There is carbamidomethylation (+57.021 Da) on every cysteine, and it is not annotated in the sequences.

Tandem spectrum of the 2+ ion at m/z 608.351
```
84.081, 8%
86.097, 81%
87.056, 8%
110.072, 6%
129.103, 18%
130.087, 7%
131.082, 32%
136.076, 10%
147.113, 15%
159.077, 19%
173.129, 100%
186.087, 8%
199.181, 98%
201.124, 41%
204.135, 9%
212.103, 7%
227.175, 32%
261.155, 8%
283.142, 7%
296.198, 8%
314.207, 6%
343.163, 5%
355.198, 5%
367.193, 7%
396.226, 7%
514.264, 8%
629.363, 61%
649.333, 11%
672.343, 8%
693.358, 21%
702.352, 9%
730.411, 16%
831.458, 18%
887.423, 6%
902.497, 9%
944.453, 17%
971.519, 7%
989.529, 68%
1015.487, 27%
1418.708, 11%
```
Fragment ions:
- y1, 147.113
- y7, 629.363
- y8, 730.411
- y9, 831.458
- y10, 902.497
- y11, 989.529
- b2, 227.175
- b3, 314.207
- y1-H2O, 129.103
- y1-NH3, 130.087
- y11-H2O, 971.519
- b3-H2O, 296.198
- a2, 199.181
- SA-CO internal, 131.082
- SA internal, 159.077
- IS-CO internal, 173.129
- GGA internal, 186.087
- IS internal, 201.124
- PGG internal, 212.103
- PGGA internal, 283.142
- PGGAL internal, 396.226
- imm. K-NH3, 84.081
- imm. L/I, 86.097
ID: IISATTPGGALSK (confident, 99%)
Modified residues: none
Elemental formula: C53H94N14O18
Calculated mass: 1214.6871 Da
Bonds covered: 6 of 12
From protein: Biotin carboxylase (SMACR_09567, A0A8S8ZG96)
Residues: 2162-2174
Protein's organism: Sordaria macrospora

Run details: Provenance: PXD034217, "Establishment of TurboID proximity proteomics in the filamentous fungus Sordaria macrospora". The sample derives from Sordaria macrospora. Experimental condition: material: mycelium; medium: Sordaria Westergaard's medium with 50 nM biotin and 40 mg/L arginine; time: 4 days growth; treatment: biotin boost 10 µM, 30 min; extract: biotin affinity purification (Strep-Tactin). Digested with trypsin. Run on Q Exactive HF. Charge deconvolution was applied to those fragments whose charge was readable.